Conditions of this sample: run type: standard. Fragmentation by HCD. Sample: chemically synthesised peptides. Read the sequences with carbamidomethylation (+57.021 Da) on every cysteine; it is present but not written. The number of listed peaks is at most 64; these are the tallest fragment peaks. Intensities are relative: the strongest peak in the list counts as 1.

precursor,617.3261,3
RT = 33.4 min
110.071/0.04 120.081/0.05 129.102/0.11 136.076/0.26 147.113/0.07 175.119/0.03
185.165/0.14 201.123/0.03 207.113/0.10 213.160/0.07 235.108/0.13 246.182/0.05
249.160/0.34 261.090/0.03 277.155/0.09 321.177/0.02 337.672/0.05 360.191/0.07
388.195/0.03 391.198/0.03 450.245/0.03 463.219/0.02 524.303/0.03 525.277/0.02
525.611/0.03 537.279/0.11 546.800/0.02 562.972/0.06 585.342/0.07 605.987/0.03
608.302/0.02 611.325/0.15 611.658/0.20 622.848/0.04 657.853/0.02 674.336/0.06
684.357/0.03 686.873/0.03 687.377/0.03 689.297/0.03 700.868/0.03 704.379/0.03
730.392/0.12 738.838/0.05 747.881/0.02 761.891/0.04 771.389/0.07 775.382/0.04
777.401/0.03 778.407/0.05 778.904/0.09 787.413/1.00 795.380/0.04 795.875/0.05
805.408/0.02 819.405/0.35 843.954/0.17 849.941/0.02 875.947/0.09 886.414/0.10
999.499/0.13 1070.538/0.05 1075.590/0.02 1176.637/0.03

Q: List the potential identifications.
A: YINSQLRSITHSFAGR - firm

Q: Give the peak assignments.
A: [(110.071, "immonium H"), (120.081, "immonium F"), (136.076, "immonium Y"), (175.119, "y(1)"), (201.123, "int SI"), (207.113, "int SF-CO"), (235.108, "int SF"), (249.160, "a(2)"), (277.155, "b(2)"), (337.672, "y(6)++"), (388.195, "y(7)++"), (391.198, "b(3)"), (450.245, "y(4)"), (525.277, "y(14)+++"), (525.611, "y(14)+++ 13C"), (537.279, "y(5)"), (562.972, "y(15)+++"), (611.325, "precursor-H2O+++"), (611.658, "precursor-NH3+++"), (622.848, "y(11)++"), (674.336, "y(6)"), (686.873, "y(12)++"), (687.377, "y(12)++ 13C"), (700.868, "b(12)++"), (730.392, "y(13)++"), (775.382, "y(7)"), (778.407, "y(14)-H2O++"), (778.904, "y(14)-NH3++"), (787.413, "y(14)++"), (843.954, "y(15)++"), (1075.590, "b(9)"), (1176.637, "b(10)")]